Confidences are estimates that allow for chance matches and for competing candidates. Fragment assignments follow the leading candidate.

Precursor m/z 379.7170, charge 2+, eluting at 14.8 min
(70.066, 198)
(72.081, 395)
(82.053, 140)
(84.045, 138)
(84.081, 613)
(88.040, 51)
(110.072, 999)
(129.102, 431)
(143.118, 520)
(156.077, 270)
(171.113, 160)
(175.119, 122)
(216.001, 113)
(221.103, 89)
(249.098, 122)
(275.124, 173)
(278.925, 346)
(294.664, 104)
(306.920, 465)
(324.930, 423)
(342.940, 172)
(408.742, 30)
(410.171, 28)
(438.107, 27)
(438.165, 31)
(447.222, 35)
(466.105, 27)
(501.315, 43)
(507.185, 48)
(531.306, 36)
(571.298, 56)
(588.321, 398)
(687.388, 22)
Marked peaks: 72.081 = V immonium; 84.081 = K-NH3 immonium; 143.118 = a2; 171.113 = b2; 175.119 = y1; 294.664 = y5(2+); 571.298 = y5-NH3; 588.321 = y5; 687.388 = y6
Call: AVGNKNR (confidence 95%)
PTMs: none
Monoisotopic mass: 757.4195 Da
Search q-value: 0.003
Organism: Mus musculus
Observed mass: 757.419 Da
Order taken from the database: G3-N6

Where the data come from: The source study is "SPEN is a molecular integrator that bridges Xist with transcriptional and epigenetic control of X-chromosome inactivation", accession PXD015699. The sample analysed here came from Mus musculus. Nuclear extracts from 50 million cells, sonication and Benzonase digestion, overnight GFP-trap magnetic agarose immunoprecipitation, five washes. Enzymatic digestion was performed using trypsin. Instrument: Q Exactive HF-X; fragmentation: HCD.